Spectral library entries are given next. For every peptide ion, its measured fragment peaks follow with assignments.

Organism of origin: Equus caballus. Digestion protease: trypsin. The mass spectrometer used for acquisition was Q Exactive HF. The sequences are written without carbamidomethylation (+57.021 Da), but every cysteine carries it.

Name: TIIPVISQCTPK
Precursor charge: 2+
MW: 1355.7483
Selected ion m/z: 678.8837
(136.076, 0.114)
(142.123, 0.028)
(147.114, 0.041) [y1]
(169.134, 0.368)
(175.119, 0.016)
(187.145, 1.000) [a2]
(196.788, 0.039)
(197.129, 0.251) [b2-H2O]
(201.124, 0.015) [internal IS]
(211.145, 0.015) [internal IP]
(215.140, 0.582) [b2]
(216.099, 0.042) [internal SQ]
(226.156, 0.017) [y2-H2O]
(233.129, 0.038)
(244.166, 0.123) [y2]
(249.160, 0.033)
(258.146, 0.016)
(261.124, 0.029)
(294.182, 0.014)
(303.178, 0.016)
(303.753, 0.030)
(310.213, 0.082) [b3-H2O]
(328.223, 0.016) [b3]
(345.214, 0.031) [y3]
(376.129, 0.016) [internal SQC]
(386.168, 0.034)
(477.176, 0.015) [internal SQCT]
(505.245, 0.050) [y4]
(525.304, 0.035) [internal PVISQ]
(572.252, 0.015)
(633.302, 0.035) [y5]
(685.336, 0.016) [internal PVISQC]
(720.336, 0.204) [y6]
(786.376, 0.022)
(833.420, 0.317) [y7]
(932.489, 0.119) [y8]
(985.514, 0.014)
(1029.542, 0.360) [y9]
(1031.533, 0.016)
(1142.630, 0.016) [y10]
Reliability: very high, 99%

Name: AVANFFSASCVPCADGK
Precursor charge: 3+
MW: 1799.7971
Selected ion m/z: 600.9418
(130.087, 0.066) [y1-NH3]
(133.044, 0.190) [Imm-C(cam)]
(141.066, 0.050)
(143.118, 0.419) [a2]
(147.113, 0.063) [y1]
(167.082, 0.031)
(171.114, 0.214) [b2]
(186.088, 0.146) [internal AN]
(186.124, 0.057) [y2-H2O]
(197.474, 0.059)
(204.135, 0.311) [y2]
(230.096, 0.141) [internal PC-CO]
(232.112, 0.062)
(235.108, 0.030) [internal FS]
(238.119, 0.064)
(242.151, 0.034) [b3]
(248.071, 0.029) [internal SC]
(258.092, 0.189) [internal PC]
(262.120, 0.027) [internal NF]
(273.161, 0.030)
(288.135, 0.075)
(303.753, 0.060)
(311.172, 0.030)
(319.162, 0.107) [y3]
(329.129, 0.131) [internal PCA]
(333.157, 0.104) [internal ANF]
(347.103, 0.127) [internal CAD]
(390.200, 0.177) [y4]
(435.204, 0.059)
(444.156, 0.352) [internal PCAD]
(458.240, 0.082)
(503.263, 0.113) [b5]
(519.187, 0.071)
(532.220, 0.030) [y5-H2O]
(550.231, 0.160) [y5]
(572.285, 0.054)
(629.272, 0.085) [y6-H2O]
(647.283, 1.000) [y6]
(737.360, 0.060) [b7]
(746.348, 0.051) [y7]
Reliability: very high, 99%